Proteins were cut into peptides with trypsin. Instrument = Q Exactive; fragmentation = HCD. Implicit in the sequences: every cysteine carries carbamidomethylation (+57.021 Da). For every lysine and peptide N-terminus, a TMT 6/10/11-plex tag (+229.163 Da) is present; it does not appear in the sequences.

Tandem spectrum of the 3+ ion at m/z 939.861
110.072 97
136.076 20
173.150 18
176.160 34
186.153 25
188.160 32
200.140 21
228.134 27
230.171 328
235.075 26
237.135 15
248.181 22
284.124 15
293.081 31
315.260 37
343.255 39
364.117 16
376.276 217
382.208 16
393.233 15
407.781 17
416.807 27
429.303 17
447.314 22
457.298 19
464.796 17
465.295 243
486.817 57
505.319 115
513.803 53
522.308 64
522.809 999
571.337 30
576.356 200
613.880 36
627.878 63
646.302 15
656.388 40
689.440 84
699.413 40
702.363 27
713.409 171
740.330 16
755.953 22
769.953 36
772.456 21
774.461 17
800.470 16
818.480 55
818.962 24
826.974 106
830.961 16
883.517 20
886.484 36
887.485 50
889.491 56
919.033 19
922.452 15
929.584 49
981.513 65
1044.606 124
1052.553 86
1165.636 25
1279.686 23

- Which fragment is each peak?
  y1 = 376.276, y2 = 505.319, y3 = 576.356, y4 = 689.440, y5 = 818.480, y6 = 981.513, y7 = 1052.553, y8 = 1165.636, y9 = 1279.686, y14++ = 887.485, b1 = 343.255, b2 = 457.298, b3++ = 407.781, b4 = 929.584, b4++ = 465.295, b5 = 1044.606, b5++ = 522.809, b6++ = 571.337, b7++ = 627.878, b8++ = 656.388, b9++ = 713.409, b10++ = 769.953, b11++ = 826.974, b12++ = 883.517, b13++ = 919.033, y5-H2O = 800.470, b5-H2O++ = 513.803, a1 = 315.260, a2 = 429.303, internal-NI-CO = 200.140, internal-NI = 228.134, internal-AM(+31.99) = 235.075, internal-M(+31.99)E = 293.081, internal-AM(+31.99)E = 364.117, internal-PIGN = 382.208, internal-NKDD = 702.363, tag ion = 230.171

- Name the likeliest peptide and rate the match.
  LNKDDPIGNINLAM(+31.99)EIAEK
Match confidence: probable, 90%

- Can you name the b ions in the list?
  b1, b2, b3, b4, b5, b6, b7, b8, b9, b10, b11, b12 and b13.

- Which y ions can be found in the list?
  y1, y2, y3, y4, y5, y6, y7, y8, y9 and y14.

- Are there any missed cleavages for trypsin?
  1 left uncut: after K3.

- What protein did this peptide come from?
  Alpha-actinin-2 (Actn2, Q9JI91), residues 203 to 221.